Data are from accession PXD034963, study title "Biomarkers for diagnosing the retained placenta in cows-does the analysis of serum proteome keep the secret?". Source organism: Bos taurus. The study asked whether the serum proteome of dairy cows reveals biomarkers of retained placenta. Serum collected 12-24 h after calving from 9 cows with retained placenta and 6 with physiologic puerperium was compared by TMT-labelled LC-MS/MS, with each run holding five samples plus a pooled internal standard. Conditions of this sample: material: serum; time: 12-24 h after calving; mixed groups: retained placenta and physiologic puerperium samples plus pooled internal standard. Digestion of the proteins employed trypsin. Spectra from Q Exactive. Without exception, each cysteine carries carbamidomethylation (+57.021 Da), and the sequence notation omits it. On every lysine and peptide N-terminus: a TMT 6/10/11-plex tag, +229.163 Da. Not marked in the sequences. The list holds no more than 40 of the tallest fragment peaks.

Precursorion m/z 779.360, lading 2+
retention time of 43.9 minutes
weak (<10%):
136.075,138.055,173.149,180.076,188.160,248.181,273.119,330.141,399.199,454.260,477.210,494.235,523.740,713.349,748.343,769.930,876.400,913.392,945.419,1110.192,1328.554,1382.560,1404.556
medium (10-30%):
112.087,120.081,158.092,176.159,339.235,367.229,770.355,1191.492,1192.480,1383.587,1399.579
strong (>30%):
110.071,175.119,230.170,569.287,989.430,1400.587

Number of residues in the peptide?
Residues: 12.

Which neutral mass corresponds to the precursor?
1556.705 Da. Working: subtract the proton mass 1.00728 from the m/z, then multiply by 2.

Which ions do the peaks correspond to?
Imm-H (110.071), Imm-R-NH3 (112.087), Imm-F (120.081), Imm-Y (136.075), y1-NH3 (158.092), y1 (175.119), whole tag (230.170), y2-NH3 (273.119), y3-NH3 (330.141), a1 (339.235), b1 (367.229), b2 (454.260), y4-NH3 (477.210), y4 (494.235), b8-H2O²⁺ (523.740), b3 (569.287), p-H2O²⁺ (770.355), b6 (876.400), b7-H2O (945.419), y9 (989.430), y11 (1191.492), b11 (1383.587)

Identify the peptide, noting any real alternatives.
HSDGSYSTFGDR 99%

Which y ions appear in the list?
y1, y4, y9 and y11.